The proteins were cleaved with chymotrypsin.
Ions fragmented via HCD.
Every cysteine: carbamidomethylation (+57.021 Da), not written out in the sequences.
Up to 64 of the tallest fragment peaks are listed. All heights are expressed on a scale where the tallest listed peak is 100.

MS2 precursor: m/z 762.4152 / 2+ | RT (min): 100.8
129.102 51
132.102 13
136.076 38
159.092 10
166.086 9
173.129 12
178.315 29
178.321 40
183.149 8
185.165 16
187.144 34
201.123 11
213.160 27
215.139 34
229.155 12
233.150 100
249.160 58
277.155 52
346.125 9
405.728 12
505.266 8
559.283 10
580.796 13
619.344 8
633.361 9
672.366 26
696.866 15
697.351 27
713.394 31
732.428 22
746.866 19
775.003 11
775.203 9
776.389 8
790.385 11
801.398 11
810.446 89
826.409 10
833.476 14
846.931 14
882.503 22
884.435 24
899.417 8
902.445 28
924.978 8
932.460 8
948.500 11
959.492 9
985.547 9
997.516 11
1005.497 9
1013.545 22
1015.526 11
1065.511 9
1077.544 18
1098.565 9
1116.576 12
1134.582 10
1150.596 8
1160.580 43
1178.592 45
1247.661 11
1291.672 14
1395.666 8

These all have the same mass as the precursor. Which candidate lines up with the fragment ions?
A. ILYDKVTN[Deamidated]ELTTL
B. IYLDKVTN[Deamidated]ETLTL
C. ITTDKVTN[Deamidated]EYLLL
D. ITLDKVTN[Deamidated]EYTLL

Pick B, IYLDKVTN[Deamidated]ETLTL.

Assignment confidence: very high
Peaks accounted for:
y1 +L	132.102
y2 +T	233.150
y10	1134.582
y11 +L	1247.661
b2 +IY	277.155
b4 +LD	505.266
b5 +K	633.361
b6 +V	732.428
b7 +T	833.476
b8 +N[Deamidated]	948.500
b9 +E	1077.544
b10 +T	1178.592
b11 +L	1291.672
b12^2+ +T	696.866
y2-H2O	215.139
y10-H2O	1116.576
y10-NH3^2+	559.283
b10-H2O	1160.580
b10-H2O^2+	580.796
a2	249.160
a10	1150.596
int. VT-CO	173.129
int. VT	201.123
int. TN[Deamidated]E	346.125
imm Y	136.076